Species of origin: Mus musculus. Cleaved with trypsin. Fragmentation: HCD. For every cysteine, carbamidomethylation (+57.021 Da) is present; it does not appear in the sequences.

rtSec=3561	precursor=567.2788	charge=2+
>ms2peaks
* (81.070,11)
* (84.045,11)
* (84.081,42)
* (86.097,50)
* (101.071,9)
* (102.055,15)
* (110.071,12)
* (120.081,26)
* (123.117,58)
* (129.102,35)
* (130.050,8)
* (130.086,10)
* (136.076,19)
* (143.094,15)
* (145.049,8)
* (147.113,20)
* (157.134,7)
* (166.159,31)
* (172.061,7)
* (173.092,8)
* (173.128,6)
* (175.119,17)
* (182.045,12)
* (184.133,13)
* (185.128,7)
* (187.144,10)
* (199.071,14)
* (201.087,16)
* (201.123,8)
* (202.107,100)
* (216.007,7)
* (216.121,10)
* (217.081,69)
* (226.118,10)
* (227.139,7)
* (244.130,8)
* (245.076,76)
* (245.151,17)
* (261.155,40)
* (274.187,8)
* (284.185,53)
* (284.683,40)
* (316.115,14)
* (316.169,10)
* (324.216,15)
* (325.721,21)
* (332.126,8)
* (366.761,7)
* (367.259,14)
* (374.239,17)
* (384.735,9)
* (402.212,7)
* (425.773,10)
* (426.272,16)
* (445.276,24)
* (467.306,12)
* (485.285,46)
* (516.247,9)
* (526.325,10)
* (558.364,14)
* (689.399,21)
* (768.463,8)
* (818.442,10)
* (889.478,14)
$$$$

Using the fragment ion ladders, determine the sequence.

The precursor is at m/z 567.2788, its charge is 2+, and its neutral mass is 1132.543 Da.

The y ladder begins at 19.018 (water plus a proton) and is read from the C-terminus:
y1 147.113: +128.095 = K
y2 261.155: +114.042 = N
y3 374.239: +113.084 = L/I
y4 445.276: +71.037 = A
y5 558.364: +113.088 = L/I
y6 689.399: +131.035 = M
y7 818.442: +129.043 = E
y8 889.478: +71.036 = A
How far from the last y ion to MH+? 244.07 = a gap that fits D + E, or M(+15.99) + P (order open)

In the b series, reading runs from the N-terminus and begins at a proton (1.007):
b2 245.076: +244.069 = a gap that fits D + E, or M(+15.99) + P (order open)
b3 316.115: +71.039 = A

Putting the steps together: {244.069}AEMLALNK. This is not a full sequence. Leu and Ile weigh the same, so both are written L.

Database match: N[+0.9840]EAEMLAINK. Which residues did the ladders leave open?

N[+0.9840]E accounts for the 244.069 gap (calc. 244.070).
The peptide's calculated mass is 1132.543 Da.

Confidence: 0.98
What each peak is: b2 = 245.076, a2 = 217.081, imm(L/I) = 86.097, imm(K-NH3) = 84.081, y2 = 261.155, y1-H2O = 129.102, y4 = 445.276, y6 = 689.399, y1 = 147.113, y3 = 374.239, imm(E) = 102.055, b3 = 316.115, y5 = 558.364, y8 = 889.478, imm(E-H2O) = 84.045, y7 = 818.442, y1-NH3 = 130.086, int. MLA = 316.169, int. AEM = 332.126, y2-NH3 = 244.130